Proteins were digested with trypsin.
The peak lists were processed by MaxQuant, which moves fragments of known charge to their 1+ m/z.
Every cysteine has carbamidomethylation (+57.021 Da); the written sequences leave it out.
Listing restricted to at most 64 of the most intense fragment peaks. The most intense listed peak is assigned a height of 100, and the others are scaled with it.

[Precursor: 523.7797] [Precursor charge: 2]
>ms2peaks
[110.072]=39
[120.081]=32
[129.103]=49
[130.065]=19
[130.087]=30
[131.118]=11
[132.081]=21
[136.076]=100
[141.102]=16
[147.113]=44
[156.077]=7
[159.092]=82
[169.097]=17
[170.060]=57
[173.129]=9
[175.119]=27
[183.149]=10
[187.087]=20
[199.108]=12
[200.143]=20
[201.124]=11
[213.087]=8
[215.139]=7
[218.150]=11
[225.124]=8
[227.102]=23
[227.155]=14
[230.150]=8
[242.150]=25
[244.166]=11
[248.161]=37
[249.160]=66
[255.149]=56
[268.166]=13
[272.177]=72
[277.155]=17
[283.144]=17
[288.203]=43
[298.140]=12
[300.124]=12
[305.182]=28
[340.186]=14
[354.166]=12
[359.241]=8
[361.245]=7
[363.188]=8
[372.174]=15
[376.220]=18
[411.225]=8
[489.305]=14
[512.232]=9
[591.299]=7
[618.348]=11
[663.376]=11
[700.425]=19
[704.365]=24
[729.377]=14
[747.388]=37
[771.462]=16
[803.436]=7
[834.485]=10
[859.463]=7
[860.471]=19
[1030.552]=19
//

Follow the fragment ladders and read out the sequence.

The neutral mass is 1045.545 Da for the 2+ precursor at m/z 523.7797.

The y ladder begins at 19.018 (water plus a proton) and is read from the C-terminus:
y1 147.113: +128.095 = K
y2 218.150: +71.037 = A
y3 305.182: +87.032 = S
y4 376.220: +71.038 = A
y5 489.305: +113.085 = L/I
y6 618.348: +129.043 = E
y7 747.388: +129.040 = E
y8 860.471: +113.083 = L/I
Last y ion to MH+: 186.08 = W

It matches WIEELASAK, which is 1045.544 Da by calculation. Telling L from I takes more than these masses.

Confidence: confident
Annotated peaks: [(159.092, "Imm-W"), (272.177, "a2"), (129.103, "y1-H2O"), (147.113, "y1"), (747.388, "y7"), (130.087, "y1-NH3"), (305.182, "y3"), (860.471, "y8"), (376.220, "y4"), (372.174, "IEE internal"), (489.305, "y5"), (729.377, "y7-H2O"), (354.166, "IEE-H2O internal"), (218.150, "y2"), (618.348, "y6"), (201.124, "y2-NH3")]